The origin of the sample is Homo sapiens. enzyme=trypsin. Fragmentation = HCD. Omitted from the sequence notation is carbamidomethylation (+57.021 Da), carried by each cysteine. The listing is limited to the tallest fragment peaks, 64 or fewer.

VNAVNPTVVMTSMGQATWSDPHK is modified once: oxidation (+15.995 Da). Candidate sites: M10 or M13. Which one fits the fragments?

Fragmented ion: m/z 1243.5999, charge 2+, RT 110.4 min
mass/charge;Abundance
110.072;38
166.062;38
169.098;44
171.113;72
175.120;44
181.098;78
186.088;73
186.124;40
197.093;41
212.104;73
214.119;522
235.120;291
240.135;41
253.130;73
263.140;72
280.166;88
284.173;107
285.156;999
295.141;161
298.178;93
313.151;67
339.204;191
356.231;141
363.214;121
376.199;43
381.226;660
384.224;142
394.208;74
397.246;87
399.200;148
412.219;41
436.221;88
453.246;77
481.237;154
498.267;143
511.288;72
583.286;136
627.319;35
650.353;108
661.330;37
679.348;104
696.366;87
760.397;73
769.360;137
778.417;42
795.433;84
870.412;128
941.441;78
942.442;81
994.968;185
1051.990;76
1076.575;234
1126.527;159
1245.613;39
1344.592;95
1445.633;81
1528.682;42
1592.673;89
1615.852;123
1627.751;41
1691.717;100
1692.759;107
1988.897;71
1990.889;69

Putting the modification on M10 matches y12 at 1344.592 and y13 at 1445.633; putting it on M13 does not. M10 carries the modification: VNAVNPTVVM[+15.9949]TSMGQATWSDPHK.

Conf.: 0.99
Fragment matches:
y2	284.173
y3	381.226
y5	583.286
y6	769.360
y7	870.412
y8	941.441
y10	1126.527
y12	1344.592
y13	1445.633
y14	1592.673
y18	1988.897
y18²⁺	994.968
y19²⁺	1051.990
b2	214.119
b3	285.156
b4	384.224
b5	498.267
b7	696.366
b8	795.433
y3-H2O	363.214
y14-CH4SO	1528.682
y15-CH4SO	1627.751
b2-NH3	197.093
b5-NH3	481.237
b7-NH3	679.348
b8-NH3	778.417
a2	186.124
a4	356.231
int. AV	171.113
int. NA	186.088
int. NP	212.104
int. PH	235.120
int. PTV-H2O	280.166
int. NPT-H2O	295.141
int. PTV	298.178
int. NPT	313.151
int. PTVV	397.246
int. NAVN	399.200
int. VNPT	412.219
immonium H	110.072
y8 13C	942.442